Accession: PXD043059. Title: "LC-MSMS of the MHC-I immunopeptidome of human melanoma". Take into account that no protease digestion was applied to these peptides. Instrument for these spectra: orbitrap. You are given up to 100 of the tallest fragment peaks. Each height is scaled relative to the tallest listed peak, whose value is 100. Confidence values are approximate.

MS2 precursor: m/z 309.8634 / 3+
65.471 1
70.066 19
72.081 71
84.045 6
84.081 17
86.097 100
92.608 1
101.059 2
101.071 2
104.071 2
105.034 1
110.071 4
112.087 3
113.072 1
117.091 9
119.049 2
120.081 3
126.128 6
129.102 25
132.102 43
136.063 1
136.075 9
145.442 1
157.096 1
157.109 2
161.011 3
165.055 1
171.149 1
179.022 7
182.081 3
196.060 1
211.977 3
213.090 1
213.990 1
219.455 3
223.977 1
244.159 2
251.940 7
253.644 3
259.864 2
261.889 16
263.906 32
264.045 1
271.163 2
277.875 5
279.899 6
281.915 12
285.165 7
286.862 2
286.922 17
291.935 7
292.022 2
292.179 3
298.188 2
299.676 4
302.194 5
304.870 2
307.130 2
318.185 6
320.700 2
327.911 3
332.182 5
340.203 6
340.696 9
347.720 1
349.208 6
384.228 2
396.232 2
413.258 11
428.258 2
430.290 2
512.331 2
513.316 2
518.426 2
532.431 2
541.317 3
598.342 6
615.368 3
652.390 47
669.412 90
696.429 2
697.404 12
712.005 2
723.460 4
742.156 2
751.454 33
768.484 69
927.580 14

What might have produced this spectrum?
RQKQGVVL (99%)

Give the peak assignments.
72.081,imm V
84.045,imm Q-NH3
84.081,imm K-NH3
86.097,imm L/I
101.071,imm Q
112.087,imm R-NH3
132.102,y1+
271.163,b4++
285.165,b2+
299.676,b5++
340.203,b6-H2O++
340.696,b6-NH3++
349.208,b6++
396.232,b3-NH3+
413.258,b3+
541.317,b4+
598.342,b5+
669.412,a6+
697.404,b6+